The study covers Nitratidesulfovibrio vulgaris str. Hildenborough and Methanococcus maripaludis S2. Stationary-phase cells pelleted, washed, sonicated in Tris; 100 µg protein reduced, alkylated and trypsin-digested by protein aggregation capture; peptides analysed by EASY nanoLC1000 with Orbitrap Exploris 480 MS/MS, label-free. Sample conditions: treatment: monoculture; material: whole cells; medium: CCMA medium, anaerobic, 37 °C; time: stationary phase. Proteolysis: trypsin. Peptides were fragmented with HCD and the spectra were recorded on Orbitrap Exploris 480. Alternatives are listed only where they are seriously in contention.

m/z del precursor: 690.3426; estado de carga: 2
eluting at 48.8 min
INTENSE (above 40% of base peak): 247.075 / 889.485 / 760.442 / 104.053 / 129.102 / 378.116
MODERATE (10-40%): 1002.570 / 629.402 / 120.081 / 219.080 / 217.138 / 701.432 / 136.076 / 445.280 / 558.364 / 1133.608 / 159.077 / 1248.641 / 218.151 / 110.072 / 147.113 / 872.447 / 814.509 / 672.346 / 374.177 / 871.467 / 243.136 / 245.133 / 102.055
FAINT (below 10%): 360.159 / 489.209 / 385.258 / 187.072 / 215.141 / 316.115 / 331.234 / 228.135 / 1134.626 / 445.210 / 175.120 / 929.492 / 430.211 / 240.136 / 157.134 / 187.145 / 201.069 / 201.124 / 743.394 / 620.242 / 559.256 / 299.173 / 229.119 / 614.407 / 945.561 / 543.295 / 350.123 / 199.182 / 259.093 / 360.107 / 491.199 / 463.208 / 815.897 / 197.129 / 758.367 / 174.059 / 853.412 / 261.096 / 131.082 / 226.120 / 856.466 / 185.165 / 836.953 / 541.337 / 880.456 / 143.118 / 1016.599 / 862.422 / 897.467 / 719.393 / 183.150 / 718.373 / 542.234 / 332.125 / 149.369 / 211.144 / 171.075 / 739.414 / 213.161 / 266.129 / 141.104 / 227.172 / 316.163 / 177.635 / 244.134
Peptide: MDMLEMALNIAK (very high)
Modifications: none
Matched intensity: 66%
Bonds covered: 11 of 11
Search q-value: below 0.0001
Protein's organism: Methanococcus maripaludis
Neutral mass: 1378.671 Da
Order not shown by the fragments: none
Annotation:
ion	m/z
b2	247.075
y8	889.485
y7	760.442
immonium M	104.053
y1-H2O	129.102
b3	378.116
y9	1002.570
y6	629.402
a2	219.080
internal-ML-CO	217.138
y4	445.280
y5	558.364
y10	1133.608
y11	1248.641
y2	218.151
y1	147.113
internal-MLE	374.177
y8-H2O	871.467
internal-LE	243.136
internal-ML	245.133
immonium E	102.055
internal-DML	360.159
internal-LE-CO	215.141
y3	331.234
internal-LN	228.135
internal-LEMA	445.210
internal-MALN	430.211
y2-NH3	201.124
b5	620.242
internal-ALN	299.173
a3	350.123
b3-H2O	360.107
b4	491.199
a4	463.208
y5-NH3	541.337